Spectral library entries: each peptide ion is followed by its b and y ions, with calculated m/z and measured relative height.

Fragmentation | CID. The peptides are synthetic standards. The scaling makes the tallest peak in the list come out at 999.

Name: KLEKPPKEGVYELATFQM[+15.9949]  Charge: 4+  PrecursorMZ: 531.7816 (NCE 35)
166.05  652 <y(1)>;
167.11  62 <b(4)+++>;
186.12  9 <b(3)++>;
199.46  29 <b(5)+++>;
231.81  3 <b(6)+++>;
242.19  16 <b(2)>;
250.17  14 <b(4)++>;
294.11  262 <y(2)>;
298.69  58 <b(5)++>;
317.53  7 <b(8)+++>;
347.22  27 <b(6)++>;
369.56  38 <b(10)+++>;
371.23  40 <b(3)>;
411.27  53 <b(7)++>;
441.18  221 <y(3)>;
499.32  277 <b(4)>;
504.30  999 <b(9)++>;
504.62  999 <b(13)+++>;
542.23  403 <y(4)>;
553.83  170 <b(10)++>;
585.30  26 <y(15)+++>;
596.38  323 <b(5)>;
611.00  512 <b(16)+++>;
613.27  545 <y(5)>;
628.31  40 <y(16)+++>;
635.36  175 <b(11)++>;
653.69  114 <b(17)+++>;
666.01  247 <y(17)+++>;
693.43  49 <b(6)>;
699.89  773 <b(12)++>;
716.34  18 <y(12)++>;
726.35  165 <y(6)>;
756.43  429 <b(13)++>;
791.95  255 <b(14)++>;
813.40  5 <y(14)++>;
821.52  30 <b(7)>;
842.47  362 <b(15)++>;
855.39  19 <y(7)>;
877.45  12 <y(15)++>;
916.00  404 <b(16)++>;
950.57  7 <b(8)>;
998.51  1 <y(17)++>;
1007.59  1 <b(9)>;
1106.66  1 <b(10)>;
1117.52  1 <y(9)>;
1174.54  1 <y(10)>;
1269.72  1 <b(11)>

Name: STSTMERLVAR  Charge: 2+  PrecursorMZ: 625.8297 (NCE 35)
175.12  32 <y(1)>;
189.09  74 <b(2)>;
246.16  142 <y(2)>;
276.12  17 <b(3)>;
307.71  558 <y(5)++>;
345.22  128 <y(3)>;
372.23  23 <y(6)++>;
377.17  23 <b(4)>;
397.18  64 <b(7)++>;
437.75  66 <y(7)++>;
458.31  430 <y(4)>;
488.27  162 <y(8)++>;
503.26  22 <b(9)++>;
508.21  48 <b(5)>;
531.79  290 <y(9)++>;
538.77  32 <b(10)++>;
582.31  199 <y(10)++>;
614.41  274 <y(5)>;
637.25  21 <b(6)>;
743.45  45 <y(6)>;
793.35  251 <b(7)>;
874.49  53 <y(7)>;
906.43  173 <b(8)>;
975.54  44 <y(8)>;
1005.50  489 <b(9)>;
1062.57  23 <y(9)>;
1076.54  999 <b(10)>;
1163.62  13 <y(10)>

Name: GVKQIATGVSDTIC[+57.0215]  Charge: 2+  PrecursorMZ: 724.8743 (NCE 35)
285.19  19 <b(3)>;
292.13  114 <y(2)>;
378.22  2 <b(8)++>;
393.18  70 <y(3)>;
413.25  68 <b(4)>;
427.76  10 <b(9)++>;
508.21  119 <y(4)>;
526.33  413 <b(5)>;
579.31  144 <b(12)++>;
595.24  696 <y(5)>;
597.37  491 <b(6)>;
635.85  286 <b(13)++>;
646.83  114 <y(12)++>;
694.31  93 <y(6)>;
696.36  60 <y(13)++>;
698.42  474 <b(7)>;
751.33  303 <y(7)>;
755.44  46 <b(8)>;
852.38  589 <y(8)>;
854.51  999 <b(9)>;
923.41  675 <y(9)>;
941.54  139 <b(10)>;
1036.50  82 <y(10)>;
1056.57  134 <b(11)>;
1157.62  190 <b(12)>;
1164.56  100 <y(11)>;
1270.70  655 <b(13)>;
1292.65  22 <y(12)>